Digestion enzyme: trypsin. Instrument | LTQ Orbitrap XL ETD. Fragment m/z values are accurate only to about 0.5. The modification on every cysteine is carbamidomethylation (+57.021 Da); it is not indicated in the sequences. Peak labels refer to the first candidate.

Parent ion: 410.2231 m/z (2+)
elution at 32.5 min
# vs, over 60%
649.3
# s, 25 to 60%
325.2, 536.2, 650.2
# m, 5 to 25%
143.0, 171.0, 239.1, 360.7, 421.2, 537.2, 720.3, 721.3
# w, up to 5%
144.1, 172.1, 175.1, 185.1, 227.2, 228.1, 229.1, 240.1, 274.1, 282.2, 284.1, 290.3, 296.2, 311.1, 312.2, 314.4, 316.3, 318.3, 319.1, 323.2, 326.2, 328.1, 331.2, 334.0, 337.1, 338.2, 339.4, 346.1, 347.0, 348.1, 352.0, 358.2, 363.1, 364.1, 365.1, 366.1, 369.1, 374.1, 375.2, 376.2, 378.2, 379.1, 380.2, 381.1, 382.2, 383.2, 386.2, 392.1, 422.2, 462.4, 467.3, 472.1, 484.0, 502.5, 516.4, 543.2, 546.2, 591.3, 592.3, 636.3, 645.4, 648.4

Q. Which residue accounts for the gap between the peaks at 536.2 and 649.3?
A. That is a gap of 113.1, so it matches leucine or isoleucine (L/I) (residue mass 113.1).

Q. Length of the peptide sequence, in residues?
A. The peptide has 7 residues.

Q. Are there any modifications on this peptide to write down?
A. Yes, the peptide carries oxidation on M5.

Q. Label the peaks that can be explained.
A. 175.1 (y1 +R) | 274.1 (y2 +V) | 421.2 (y3 +M[+15.9949]) | 536.2 (y4 +D) | 649.3 (y5 +I) | 325.2 (y5 2+) | 720.3 (y6 +A) | 360.7 (y6 2+) | 171.0 (b2 +VA) | 284.1 (b3 +I) | 546.2 (b5 +DM[+15.9949]) | 381.1 (b4-H2O) | 143.0 (a2) | 422.2 (y3 13C) | 537.2 (y4 13C) | 650.2 (y5 13C) | 721.3 (y6 13C)

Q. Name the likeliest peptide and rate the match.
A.
- VAIDM[+15.9949]VR	99%